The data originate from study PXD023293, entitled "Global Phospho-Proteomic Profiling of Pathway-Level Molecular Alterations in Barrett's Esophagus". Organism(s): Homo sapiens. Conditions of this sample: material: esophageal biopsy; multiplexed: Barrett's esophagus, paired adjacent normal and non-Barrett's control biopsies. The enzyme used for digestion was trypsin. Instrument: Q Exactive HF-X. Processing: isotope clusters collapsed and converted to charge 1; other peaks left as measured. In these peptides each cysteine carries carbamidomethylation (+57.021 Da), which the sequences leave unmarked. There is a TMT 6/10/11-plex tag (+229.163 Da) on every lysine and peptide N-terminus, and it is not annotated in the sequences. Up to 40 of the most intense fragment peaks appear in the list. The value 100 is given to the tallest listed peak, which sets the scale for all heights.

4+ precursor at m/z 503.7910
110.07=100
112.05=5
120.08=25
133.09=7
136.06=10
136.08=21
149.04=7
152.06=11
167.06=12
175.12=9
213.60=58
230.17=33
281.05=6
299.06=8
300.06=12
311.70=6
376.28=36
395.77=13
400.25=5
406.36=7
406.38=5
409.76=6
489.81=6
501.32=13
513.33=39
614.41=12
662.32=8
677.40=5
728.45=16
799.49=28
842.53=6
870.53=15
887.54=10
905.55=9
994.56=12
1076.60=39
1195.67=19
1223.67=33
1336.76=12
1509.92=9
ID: TDTDGKFLYHK [0.99]
Theoretical neutral mass: 2011.1347 Da
Precursor mass error: +0.1 ppm
Bond coverage: 6 of 10
Species: Homo sapiens
Residues the ladder does not order: T1-D4, G5-K6
Matched peaks: 110.07 -> immonium H | 120.08 -> immonium F | 136.08 -> immonium Y | 230.17 -> intact tag | 376.28 -> y1 | 513.33 -> y2 | 662.32 -> b4 | 1076.60 -> b6 | 1195.67 -> a7 | 1223.67 -> b7 | 1336.76 -> b8